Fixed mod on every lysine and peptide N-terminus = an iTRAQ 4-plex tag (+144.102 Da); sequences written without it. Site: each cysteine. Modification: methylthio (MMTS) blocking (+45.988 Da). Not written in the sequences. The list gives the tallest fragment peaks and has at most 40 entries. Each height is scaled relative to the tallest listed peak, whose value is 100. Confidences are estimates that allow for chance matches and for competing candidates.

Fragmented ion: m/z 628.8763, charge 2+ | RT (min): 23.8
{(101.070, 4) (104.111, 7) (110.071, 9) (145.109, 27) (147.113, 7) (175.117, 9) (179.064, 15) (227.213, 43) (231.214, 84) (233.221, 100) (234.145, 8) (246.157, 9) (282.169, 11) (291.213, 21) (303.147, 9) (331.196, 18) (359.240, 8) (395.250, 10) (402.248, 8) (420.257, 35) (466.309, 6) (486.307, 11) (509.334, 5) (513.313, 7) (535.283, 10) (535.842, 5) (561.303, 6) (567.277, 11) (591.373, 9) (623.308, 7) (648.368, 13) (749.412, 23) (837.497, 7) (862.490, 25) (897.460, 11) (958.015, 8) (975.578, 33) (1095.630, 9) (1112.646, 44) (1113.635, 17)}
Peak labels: 291.21 y1; 420.26 y2; 535.28 y3; 648.37 y4; 749.41 y5; 862.49 y6; 975.58 y7; 282.17 b1; 395.25 b2; 837.50 b6; 402.25 y2-H2O; 591.37 b4-H2O; 110.07 Imm-H; 145.11 whole tag
Candidate peptides: {"HLLTLDEK": "confident"}
Theoretical neutral mass: 1255.7380 Da
Error: +0.1 ppm
Intensity explained: 34%
Precursor neutral mass: 1255.738 Da
Order taken from the database: none

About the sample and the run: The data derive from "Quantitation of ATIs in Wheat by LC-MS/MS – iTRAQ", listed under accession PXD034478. The study covers Triticum aestivum and Triticum turgidum subsp. durum. Recorded for this sample: material: wholemeal flour (grain); extract: total extractable protein (50% 1-propanol, Tris-HCl, DTT), tryptic peptides; itraq mix: control cultivar (114, 116) and ATI-silenced line (115, 117). Proteolytic enzyme: trypsin. For these measurements the instrument was Q Exactive HF.